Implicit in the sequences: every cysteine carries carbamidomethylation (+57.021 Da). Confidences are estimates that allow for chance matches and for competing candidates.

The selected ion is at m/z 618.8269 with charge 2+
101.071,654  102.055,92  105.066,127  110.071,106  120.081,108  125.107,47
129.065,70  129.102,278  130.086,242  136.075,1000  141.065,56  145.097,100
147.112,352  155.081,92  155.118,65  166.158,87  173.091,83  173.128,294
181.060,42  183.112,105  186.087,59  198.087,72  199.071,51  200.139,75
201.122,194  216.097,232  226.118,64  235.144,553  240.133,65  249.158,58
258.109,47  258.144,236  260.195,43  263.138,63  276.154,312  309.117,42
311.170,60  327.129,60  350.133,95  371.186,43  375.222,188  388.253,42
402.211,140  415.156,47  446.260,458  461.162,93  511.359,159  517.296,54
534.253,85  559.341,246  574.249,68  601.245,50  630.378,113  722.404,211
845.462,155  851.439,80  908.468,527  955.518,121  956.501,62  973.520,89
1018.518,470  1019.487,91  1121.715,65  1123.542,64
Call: LSQGEYIAVEK
Certainty: 0.99
Close rivals: none close
Mods: none
Formula: C55H89N13O19
Calculated mass: 1235.6398 Da
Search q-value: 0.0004
Precursor neutral mass: 1235.639 Da
Order taken from the database: L1-S2
Peak annotations:
* 147.112 = y1
* 276.154 = y2
* 375.222 = y3
* 446.260 = y4
* 559.341 = y5
* 722.404 = y6
* 851.439 = y7
* 908.468 = y8
* 201.122 = b2
* 129.102 = y1-H2O
* 130.086 = y1-NH3
* 258.144 = y2-H2O
* 1018.518 = y9-H2O
* 183.112 = b2-H2O
* 311.170 = b3-H2O
* 173.128 = a2
* 186.087 = int(QG)
* 198.087 = int(SQ-H2O)
* 216.097 = int(SQ)
* 350.133 = int(GEY)
* 101.071 = imm Q
* 102.055 = imm E
* 136.075 = imm Y

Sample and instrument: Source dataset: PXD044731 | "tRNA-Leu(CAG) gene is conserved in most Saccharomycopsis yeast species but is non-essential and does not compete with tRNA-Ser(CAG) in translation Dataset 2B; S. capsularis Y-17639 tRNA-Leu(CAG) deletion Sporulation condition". Organism of origin: Saccharomycopsis capsularis. Sample details: strain: NRRL Y-17639; genotype: tRNA-Leu(CAG) deletion; material: cells; treatment: sporulation condition; medium: YM agar; time: 24 days at 25 °C. The protease used was trypsin. Instrument: Q Exactive. The peak lists were processed by MaxQuant, which moves fragments of known charge to their 1+ m/z.